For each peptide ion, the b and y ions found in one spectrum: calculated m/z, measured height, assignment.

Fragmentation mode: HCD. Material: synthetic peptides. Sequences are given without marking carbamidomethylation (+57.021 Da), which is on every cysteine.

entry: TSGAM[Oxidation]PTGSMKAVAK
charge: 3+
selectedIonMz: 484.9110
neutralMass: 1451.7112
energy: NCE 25
mz_array: [147.113,189.087,218.150,246.108,258.679,317.146,317.218,367.715,388.255,396.226,446.750,464.181,495.276,516.350,568.794,604.312,618.292,632.823,647.391,662.281,676.339,734.423,791.444,892.492,989.545]
intensity_array: [4,29,3,3,1,3,1,1,2,1,1,2,38,2,24,8,1,100,1,1,38,1,5,2,20]
ann: ["y1","b2","y2","b3","y5++","b4","y3","y7++","y4","y8++","y9++","b5","y10++","y5","y11++","y12++","b13++","y13++","y6","b7","y14++","y7","y8","y9","y10"]

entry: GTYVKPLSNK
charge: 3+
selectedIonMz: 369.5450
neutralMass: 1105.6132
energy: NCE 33
mz_array: [131.081,147.113,159.076,261.156,279.666,343.713,348.188,421.208,461.272,558.325,686.420]
intensity_array: [41,69,24,18,10,13,34,15,16,100,25]
ann: ["y2++","y1","b2","y2","y5++","y6++","y3","b4","y4","y5","y6"]

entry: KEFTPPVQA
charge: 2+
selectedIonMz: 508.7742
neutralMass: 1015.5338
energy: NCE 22
mz_array: [218.114,258.145,302.160,317.182,350.687,400.221,405.213,414.235,464.250,506.261,511.287,603.314,612.335,700.366,759.404,799.435,888.446,927.493]
intensity_array: [45,2,8,2,48,21,6,4,56,47,47,18,3,3,1,100,1,4]
ann: ["y2","b2","b5++","y3","b6++","b7++","b3","y4","b8++","b4","y5","b5","y6","b6","y7","b7","y8","b8"]

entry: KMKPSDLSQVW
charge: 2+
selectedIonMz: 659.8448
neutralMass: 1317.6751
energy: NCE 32
mz_array: [205.097,260.143,304.166,388.238,400.720,444.236,508.266,557.800,572.323,687.349,800.433,887.466,1015.524,1059.547,1114.593,1190.587]
intensity_array: [93,18,48,18,6,7,40,17,11,15,18,30,100,9,55,4]
ann: ["y1","b2","y2","b3","b7++","b8++","b9++","b10++","b5","b6","b7","b8","b9","y9","b10","y10"]

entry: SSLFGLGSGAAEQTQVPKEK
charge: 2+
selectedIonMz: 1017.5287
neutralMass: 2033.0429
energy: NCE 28
mz_array: [147.113,276.155,288.155,404.250,435.224,492.245,501.303,600.372,605.329,643.341,662.351,715.368,728.430,749.383,771.910,800.420,829.478,873.955,877.441,930.497,948.479,957.536,1077.521,1086.579,1157.616,1205.580,1228.653,1285.675,1372.707,1429.728,1434.686,1533.754,1542.812,1599.834]
intensity_array: [1,4,8,2,1,6,100,11,9,1,3,6,4,1,5,18,8,19,5,12,3,8,1,10,15,2,5,17,14,32,2,10,3,7]
ann: ["y1","y2","b3","y3","b4","b5","y4","y5","b6","y12++","b7","y14++","y6","b8","y15++","y16++","y7","y17++","b10","y18++","b11","y8","b12","y9","y10","b13","y11","y12","y13","y14","b15","b16","y15","y16"]

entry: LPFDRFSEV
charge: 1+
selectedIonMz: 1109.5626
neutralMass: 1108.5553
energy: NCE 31
mz_array: [211.144,629.341,637.330,752.357,776.409,899.426,992.484]
intensity_array: [8,35,100,7,7,7,47]
ann: ["b2","b5","y5","y6","b6","y7","b8"]

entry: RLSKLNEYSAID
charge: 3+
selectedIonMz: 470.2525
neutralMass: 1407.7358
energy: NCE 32
mz_array: [134.045,247.129,270.192,356.727,357.224,421.248,485.319,502.780,546.296,581.814,598.404,712.446,841.489,1004.552,1162.621]
intensity_array: [100,11,4,5,7,12,5,11,9,25,5,7,10,2,6]
ann: ["y1","y2","b2","b6++","b3","b7++","b4","b8++","b9++","b10++","b5","b6","b7","b8","b10"]

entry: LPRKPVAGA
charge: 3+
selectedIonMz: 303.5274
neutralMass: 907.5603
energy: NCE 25
mz_array: [147.076,211.144,218.114,296.700,346.234,349.719,367.245,381.753,398.245,410.264,414.235,495.340]
intensity_array: [17,1,4,1,1,1,2,3,100,14,1,4]
ann: ["y2","b2","y3","b5++","b6++","y7++","b3","b7++","y8++","b8++","y5","b4"]

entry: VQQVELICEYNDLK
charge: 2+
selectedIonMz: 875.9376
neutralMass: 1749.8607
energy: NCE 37
mz_array: [147.113,228.134,260.197,356.193,375.224,455.261,489.267,584.304,652.330,697.388,781.373,826.403,941.403,1054.487,1167.571,1296.614,1395.682,1523.741]
intensity_array: [13,100,27,51,13,6,23,3,23,2,10,1,23,12,7,9,4,1]
ann: ["y1","b2","y2","b3","y3","b4","y4","b5","y5","b6","y6","y13++","y7","y8","y9","y10","y11","y12"]

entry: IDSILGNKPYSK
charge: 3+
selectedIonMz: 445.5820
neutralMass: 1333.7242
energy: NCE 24
mz_array: [147.113,229.118,316.150,397.208,397.214,453.756,510.298,553.814,611.327,793.420,906.504]
intensity_array: [15,15,9,6,6,17,17,61,100,11,12]
ann: ["y1","b2","b3","y3","y7++","y8++","y9++","y10++","y11++","y7","y8"]

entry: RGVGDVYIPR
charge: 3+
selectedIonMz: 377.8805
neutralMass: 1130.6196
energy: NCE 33
mz_array: [136.589,175.119,193.132,214.130,272.172,313.198,370.220,385.256,479.261,485.247,548.319,584.315,647.388,747.378]
intensity_array: [1,27,1,1,43,4,9,22,1,100,35,15,1,5]
ann: ["y2++","y1","y3++","b2","y2","b3","b4","y3","b9++","b5","y4","b6","y5","b7"]

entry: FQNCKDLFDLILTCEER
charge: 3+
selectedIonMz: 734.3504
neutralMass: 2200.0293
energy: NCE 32
mz_array: [175.119,276.134,297.121,304.162,347.645,390.177,397.169,404.187,433.204,453.711,460.729,527.245,550.208,584.758,593.235,641.300,678.303,694.282,697.842,793.330,804.908,807.367,826.422,906.414,920.451,963.458,1033.535,1053.482,1148.562,1168.509,1281.593,1295.630]
intensity_array: [9,18,1,9,3,3,2,4,5,3,1,2,3,41,28,13,2,76,1,7,1,100,1,11,32,2,7,4,7,16,10,2]
ann: ["y1","b2","y4++","y2","y5++","b3","b6++","y6++","y3","b7++","y7++","b8++","b4","b9++","y4","b10++","b5","y5","b11++","b6","b13++","y6","y13++","b7","y7","y15++","y8","b8","y9","b9","b10","y10"]

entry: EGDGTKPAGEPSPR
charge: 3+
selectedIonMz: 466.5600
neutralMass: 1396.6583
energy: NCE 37
mz_array: [175.119,187.071,228.632,272.172,359.204,405.709,456.257,469.756,634.815,642.321,713.358,756.352,810.410,813.374]
intensity_array: [15,6,26,27,25,4,100,2,1,10,6,1,37,1]
ann: ["y1","b2","y4++","y2","y3","y8++","y4","y9++","y13++","y6","y7","b8","y8","b9"]

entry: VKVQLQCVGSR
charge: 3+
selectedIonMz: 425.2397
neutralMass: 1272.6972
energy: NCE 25
mz_array: [175.119,209.624,228.171,262.151,284.694,289.639,319.172,327.239,348.724,353.669,410.211,418.241,428.739,455.298,523.774,568.382,578.271,587.822,696.440,706.330,819.414,856.471]
intensity_array: [11,4,9,6,5,6,100,3,8,5,7,49,7,10,2,13,83,24,8,12,8,10]
ann: ["y1","y4++","b2","y2","b5++","y5++","y3","b3","b6++","y6++","y7++","y4","b7++","b4","y9++","b5","y5","y10++","b6","y6","y7","b7"]